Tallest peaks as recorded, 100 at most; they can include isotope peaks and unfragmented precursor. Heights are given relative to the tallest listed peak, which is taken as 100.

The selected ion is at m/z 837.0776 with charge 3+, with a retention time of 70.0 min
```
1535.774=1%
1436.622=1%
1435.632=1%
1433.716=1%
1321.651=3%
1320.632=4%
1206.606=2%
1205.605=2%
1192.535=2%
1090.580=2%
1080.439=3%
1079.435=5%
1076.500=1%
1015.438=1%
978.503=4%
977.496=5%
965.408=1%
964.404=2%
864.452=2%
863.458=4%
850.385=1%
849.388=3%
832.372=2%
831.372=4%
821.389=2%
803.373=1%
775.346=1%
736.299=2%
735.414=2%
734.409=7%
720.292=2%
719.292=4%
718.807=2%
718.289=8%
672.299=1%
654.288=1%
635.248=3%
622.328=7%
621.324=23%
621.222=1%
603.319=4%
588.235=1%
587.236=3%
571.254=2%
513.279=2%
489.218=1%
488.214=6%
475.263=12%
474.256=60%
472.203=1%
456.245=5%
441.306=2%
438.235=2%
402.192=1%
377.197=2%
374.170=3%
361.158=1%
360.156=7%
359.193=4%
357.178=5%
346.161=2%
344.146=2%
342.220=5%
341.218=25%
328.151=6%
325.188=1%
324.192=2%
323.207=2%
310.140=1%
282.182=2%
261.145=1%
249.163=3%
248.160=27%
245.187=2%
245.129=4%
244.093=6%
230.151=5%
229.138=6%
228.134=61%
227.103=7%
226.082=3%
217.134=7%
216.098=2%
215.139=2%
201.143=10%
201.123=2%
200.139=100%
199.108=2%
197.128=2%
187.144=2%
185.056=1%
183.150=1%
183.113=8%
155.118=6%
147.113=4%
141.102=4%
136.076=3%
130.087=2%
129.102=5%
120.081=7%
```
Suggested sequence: NIIPFDQM(+15.99)TIDDLNEIFPETK 99%
PTMs: oxidation on M8 | Molecular formula: C112H173N25O38S | Monoisotopic mass: 2508.2094 Da | Mass error: +0.6 ppm | Explained intensity: 82% | Backbone bonds with an ion: 13 of 20 | Protein: ATP synthase peripheral stalk subunit d, mitochondrial (Atp5pd, Q9DCX2) | Location: 124-144 | Organism: Mus musculus | Precursor neutral mass: 2508.211 Da | Residues whose order the peaks leave open: N1-I2, P4-T9, P18-E19
Fragment annotation: 200.139 is a2, 228.134 is b2, 474.256 is y4, 248.160 is y2, 341.218 is b3, 621.324 is y5, 475.263 is y4 13C, 201.143 is a2 13C, 360.156 is internal-PFD, 120.081 is F immonium, 734.409 is y6, 622.328 is y5 13C, 227.103 is internal-PE, 217.134 is internal-PF-CO, 229.138 is b2 13C, 328.151 is internal-PET, 244.093 is internal-DQ, 488.214 is internal-PFDQ, 230.151 is y2-H2O, 129.102 is y1-H2O, 977.496 is y8, 357.178 is internal-LNE, 342.220 is b3 13C, 456.245 is y4-H2O, 245.129 is internal-PF, 863.458 is y7, 1320.632 is y11, 147.113 is y1, 603.319 is y5-H2O, 978.503 is y8 13C, 359.193 is y3-H2O, 635.248 is internal-PFDQM(+15.99), 249.163 is y2 13C, 374.170 is internal-FPE, 735.414 is y6 13C, 130.087 is y1-NH3, 187.144 is internal-TI-CO, 736.299 is internal-PFDQM(+15.99)T, 323.207 is b3-H2O, 216.098 is internal-DQ-CO, 344.146 is internal-IDD, 324.192 is b3-NH3, 197.128 is internal-TI-H2O, 1206.606 is y10 13C, 1205.605 is y10, 1090.580 is y9, 199.108 is internal-PE-CO, 215.139 is internal-TI, 310.140 is internal-PET-H2O, 472.203 is internal-DLNE, 361.158 is internal-PFD 13C, 489.218 is internal-PFDQ 13C, 1076.500 is b9, 1433.716 is y12

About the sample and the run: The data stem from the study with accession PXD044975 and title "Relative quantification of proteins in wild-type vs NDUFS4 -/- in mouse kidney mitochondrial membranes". The material is from Mus musculus. Sample details: material: kidney mitochondrial membranes; genotype: Ndufs4 knockout (-/-); health: Leigh syndrome model; time: age 4-5 weeks. enzyme=trypsin. Acquired on Q Exactive HF with HCD.